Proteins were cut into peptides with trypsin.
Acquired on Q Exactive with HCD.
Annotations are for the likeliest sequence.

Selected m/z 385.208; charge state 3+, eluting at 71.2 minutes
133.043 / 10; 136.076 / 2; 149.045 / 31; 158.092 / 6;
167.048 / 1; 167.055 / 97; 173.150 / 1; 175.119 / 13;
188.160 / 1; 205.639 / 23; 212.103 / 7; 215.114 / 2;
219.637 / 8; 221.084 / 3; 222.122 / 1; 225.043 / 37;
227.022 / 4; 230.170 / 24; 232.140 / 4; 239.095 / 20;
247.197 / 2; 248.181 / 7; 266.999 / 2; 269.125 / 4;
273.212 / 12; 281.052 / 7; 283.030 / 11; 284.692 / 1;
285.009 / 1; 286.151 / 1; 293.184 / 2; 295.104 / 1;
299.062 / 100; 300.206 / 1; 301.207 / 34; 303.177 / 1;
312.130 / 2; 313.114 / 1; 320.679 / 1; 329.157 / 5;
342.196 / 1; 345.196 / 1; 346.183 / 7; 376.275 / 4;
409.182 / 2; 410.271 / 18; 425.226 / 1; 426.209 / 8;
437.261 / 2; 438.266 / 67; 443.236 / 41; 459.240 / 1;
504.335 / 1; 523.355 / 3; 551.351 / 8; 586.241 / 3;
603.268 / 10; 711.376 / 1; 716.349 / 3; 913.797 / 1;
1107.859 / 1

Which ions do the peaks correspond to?
438.266 b(2)
443.236 y(4)
301.207 b(1)
230.170 tag ion
410.271 a(2)
175.119 y(1)
273.212 a(1)
133.043 immonium C(cam)
603.268 y(5)
219.637 b(2)++
551.351 b(3)
426.209 y(4)-NH3
346.183 y(3)
158.092 y(1)-NH3
329.157 y(3)-NH3
269.125 internal PNG
232.140 y(2)
716.349 y(6)
586.241 y(5)-NH3
523.355 a(3)
215.114 y(2)-NH3
222.122 y(4)++
711.376 b(4)
425.226 y(4)-H2O

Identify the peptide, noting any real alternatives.
  (+229.16)-AHLC(+57.02)PNGR: 99%

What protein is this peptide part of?
Fibrillin-1 (FBN1, P35555), residues 1163 to 1170.